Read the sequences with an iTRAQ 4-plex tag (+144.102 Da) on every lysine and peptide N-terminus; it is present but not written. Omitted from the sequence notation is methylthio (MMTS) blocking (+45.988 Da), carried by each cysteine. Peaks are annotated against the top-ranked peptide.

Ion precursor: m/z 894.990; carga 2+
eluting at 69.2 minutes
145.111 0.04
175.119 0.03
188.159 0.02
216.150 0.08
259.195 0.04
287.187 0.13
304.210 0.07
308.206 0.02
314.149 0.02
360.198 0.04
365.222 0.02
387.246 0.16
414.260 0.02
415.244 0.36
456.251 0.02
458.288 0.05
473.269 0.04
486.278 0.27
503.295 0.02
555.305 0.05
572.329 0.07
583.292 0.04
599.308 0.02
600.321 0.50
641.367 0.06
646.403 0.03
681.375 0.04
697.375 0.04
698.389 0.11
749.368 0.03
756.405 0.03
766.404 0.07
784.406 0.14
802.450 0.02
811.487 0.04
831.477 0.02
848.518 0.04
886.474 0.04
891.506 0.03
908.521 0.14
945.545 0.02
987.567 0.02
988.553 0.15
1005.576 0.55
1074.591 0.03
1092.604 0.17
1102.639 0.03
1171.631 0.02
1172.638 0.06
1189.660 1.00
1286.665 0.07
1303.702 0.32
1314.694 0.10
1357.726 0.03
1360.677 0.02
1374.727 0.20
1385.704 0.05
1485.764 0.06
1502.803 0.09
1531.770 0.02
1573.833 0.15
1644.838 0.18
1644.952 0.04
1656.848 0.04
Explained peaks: y1 (175.119) | y3 (360.198) | y6 (641.367) | y7 (698.389) | y8 (811.487) | y9 (908.521) | y10 (1005.576) | y10++ (503.295) | y11 (1092.604) | y12 (1189.660) | y13 (1303.702) | y14 (1374.727) | y15 (1502.803) | y16 (1573.833) | b1 (216.150) | b2 (287.187) | b3 (415.244) | b4 (486.278) | b5 (600.321) | b6 (697.375) | b7 (784.406) | y4-NH3 (456.251) | y7-NH3 (681.375) | y9-NH3 (891.506) | y10-NH3 (988.553) | y12-NH3 (1172.638) | y13-NH3 (1286.665) | y14-NH3 (1357.726) | y15-NH3 (1485.764) | b5-NH3 (583.292) | b7-H2O (766.404) | b10-NH3 (1074.591) | a3 (387.246) | a5 (572.329) | a7 (756.405) | parent-NH3++ (886.474) | tag ion (145.111)
Call: AAQANPSPPIGPALGQR [firm]
Modified residues: only the fixed ones
Formula: C75[13C]3H129N24[15N]O23
Monoisotopic mass: 1787.9764 Da
Intensity explained: 84%
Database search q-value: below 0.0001
Organism: Acidithiobacillus ferrooxidans
Order not shown by the fragments: P12-L14, G15-Q16

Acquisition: The sample originates from Acidithiobacillus ferrooxidans ATCC 53993. Conditions of this sample: strain: ATCC 53993; material: cells; itraq mix: control (114), adapted to 100 mM CdSO4 (115), 60 min shock in 75 mM CdSO4 (116). Proteolysis: trypsin. Spectra were acquired on TripleTOF 5600.